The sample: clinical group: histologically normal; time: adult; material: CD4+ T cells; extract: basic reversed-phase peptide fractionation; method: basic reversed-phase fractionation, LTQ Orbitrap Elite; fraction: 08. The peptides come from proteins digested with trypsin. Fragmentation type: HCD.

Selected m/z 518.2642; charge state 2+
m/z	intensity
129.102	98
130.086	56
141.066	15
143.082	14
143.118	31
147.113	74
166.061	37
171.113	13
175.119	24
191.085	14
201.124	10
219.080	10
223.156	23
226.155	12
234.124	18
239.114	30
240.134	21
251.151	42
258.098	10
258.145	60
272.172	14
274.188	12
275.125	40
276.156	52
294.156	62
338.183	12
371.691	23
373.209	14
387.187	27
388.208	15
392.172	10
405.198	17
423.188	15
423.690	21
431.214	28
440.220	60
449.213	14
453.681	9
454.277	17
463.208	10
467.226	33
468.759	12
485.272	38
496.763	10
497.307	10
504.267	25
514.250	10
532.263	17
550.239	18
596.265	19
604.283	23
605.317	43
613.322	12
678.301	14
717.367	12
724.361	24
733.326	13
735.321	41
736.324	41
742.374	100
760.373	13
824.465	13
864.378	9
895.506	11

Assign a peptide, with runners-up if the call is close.
1. [+43.0058]-IHHTVEEK, near certain

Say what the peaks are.
742.374: y6, 129.102: a1, 147.113: y1, 294.156: b2, 258.145: y2-H2O, 440.220: y7++, 130.086: y1-NH3, 276.156: y2, 605.317: y5, 275.125: int. HH, 467.226: int. HTVE, 239.114: int. HT, 431.214: b3, 387.187: y3-H2O, 504.267: y4, 724.361: y6-H2O, 371.691: y6++, 532.263: b4, 405.198: y3, 760.373: b6, 338.183: int. HTV, 613.322: b5-H2O, 514.250: b4-H2O, 201.124: int. TV